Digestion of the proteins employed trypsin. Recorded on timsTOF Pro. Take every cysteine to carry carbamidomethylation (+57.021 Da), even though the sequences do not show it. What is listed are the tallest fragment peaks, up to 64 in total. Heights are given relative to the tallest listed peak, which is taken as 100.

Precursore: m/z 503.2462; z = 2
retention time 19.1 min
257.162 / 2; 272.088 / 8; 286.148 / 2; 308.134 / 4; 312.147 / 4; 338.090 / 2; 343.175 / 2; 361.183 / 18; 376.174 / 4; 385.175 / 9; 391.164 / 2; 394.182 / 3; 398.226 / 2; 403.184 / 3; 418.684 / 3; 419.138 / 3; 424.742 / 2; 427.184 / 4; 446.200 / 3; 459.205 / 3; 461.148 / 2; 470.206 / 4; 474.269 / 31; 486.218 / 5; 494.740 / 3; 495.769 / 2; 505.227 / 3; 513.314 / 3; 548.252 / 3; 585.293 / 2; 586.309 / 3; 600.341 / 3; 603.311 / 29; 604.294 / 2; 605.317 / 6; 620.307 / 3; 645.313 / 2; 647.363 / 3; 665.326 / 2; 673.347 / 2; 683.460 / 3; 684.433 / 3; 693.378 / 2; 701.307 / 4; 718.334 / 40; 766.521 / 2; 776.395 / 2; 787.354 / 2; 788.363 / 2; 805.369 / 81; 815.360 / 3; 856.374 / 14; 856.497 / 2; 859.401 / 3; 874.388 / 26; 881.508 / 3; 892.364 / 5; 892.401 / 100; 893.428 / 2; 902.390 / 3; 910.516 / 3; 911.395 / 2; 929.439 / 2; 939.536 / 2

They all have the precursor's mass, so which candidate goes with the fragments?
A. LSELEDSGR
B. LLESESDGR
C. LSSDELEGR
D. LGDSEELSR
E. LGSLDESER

C, that is, LSSDELEGR. Compare the matched b and y ions: 3 for A, 1 for B, 8 for C, 1 for D and 1 for E.

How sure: confident
Fragment assignments:
- y3-H2O, 343.175
- y3, 361.183
- b4-H2O, 385.175
- y7-H2O 2+, 394.182
- b4, 403.184
- SSDE internal, 419.138
- y4, 474.269
- p-NH3 2+, 494.740
- y5-H2O, 585.293
- y5, 603.311
- b6, 645.313
- y6-NH3, 701.307
- y6, 718.334
- y7-H2O, 787.354
- y7, 805.369
- y8-H2O, 874.388
- y8, 892.401